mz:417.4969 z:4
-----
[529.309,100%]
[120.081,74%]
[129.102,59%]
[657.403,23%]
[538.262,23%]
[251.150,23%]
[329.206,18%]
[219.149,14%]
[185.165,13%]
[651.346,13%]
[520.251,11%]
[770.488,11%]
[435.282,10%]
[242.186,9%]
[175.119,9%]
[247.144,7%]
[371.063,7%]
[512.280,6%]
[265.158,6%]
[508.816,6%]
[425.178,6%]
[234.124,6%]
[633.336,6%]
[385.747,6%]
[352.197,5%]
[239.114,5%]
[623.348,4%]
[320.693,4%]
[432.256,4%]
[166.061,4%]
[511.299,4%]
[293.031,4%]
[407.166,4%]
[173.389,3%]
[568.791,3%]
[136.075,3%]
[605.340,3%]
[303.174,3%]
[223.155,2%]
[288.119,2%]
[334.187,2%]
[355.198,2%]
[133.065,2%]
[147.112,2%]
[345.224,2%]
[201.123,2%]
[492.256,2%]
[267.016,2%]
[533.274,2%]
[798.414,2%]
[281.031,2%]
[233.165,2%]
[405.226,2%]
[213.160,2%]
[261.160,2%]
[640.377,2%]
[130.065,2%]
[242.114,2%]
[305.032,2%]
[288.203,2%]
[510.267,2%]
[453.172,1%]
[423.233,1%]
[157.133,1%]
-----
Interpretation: LHTADLFVIKPSGLR, near certain
Modifications: none
Theoretical neutral mass: 1665.9566 Da
Precursor error: +1.1 ppm
Matched intensity: 79%
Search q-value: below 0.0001
Measured neutral mass: 1665.958 Da
Marked peaks: 120.081 [Imm-F]; 175.119 [y1+]; 185.165 [internal VI-CO]; 213.160 [internal VI]; 219.149 [internal FV-CO]; 223.155 [a2+]; 233.165 [internal LF-CO]; 239.114 [internal HT]; 242.114 [internal PSG]; 242.186 [internal IK]; 247.144 [internal FV]; 251.150 [b2+]; 261.160 [internal LF]; 265.158 [y5++]; 288.119 [internal TAD]; 288.203 [y2+]; 320.693 [y6-NH3++]; 329.206 [y6++]; 334.187 [b3-H2O+]; 345.224 [y3+]; 352.197 [b3+]; 355.198 [internal PSGL]; 385.747 [y7++]; 405.226 [b4-H2O+]; 423.233 [b4+]; 425.178 [internal HTAD]; 432.256 [y4+]; 435.282 [y8++]; 508.816 [y9++]; 510.267 [a5+]; 511.299 [y5-H2O+]; 512.280 [y5-NH3+]; 520.251 [b5-H2O+]; 529.309 [y5+]; 538.262 [b5+]; 623.348 [a6+]; 633.336 [b6-H2O+]; 640.377 [y6-NH3+]; 651.346 [b6+]; 657.403 [y6+]; 770.488 [y7+]; 798.414 [b7+]

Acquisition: Sample details: organism: human gut microbiota; material: fecal microbes (stool). enzyme=trypsin. Instrument and fragmentation method: Orbitrap Fusion, HCD.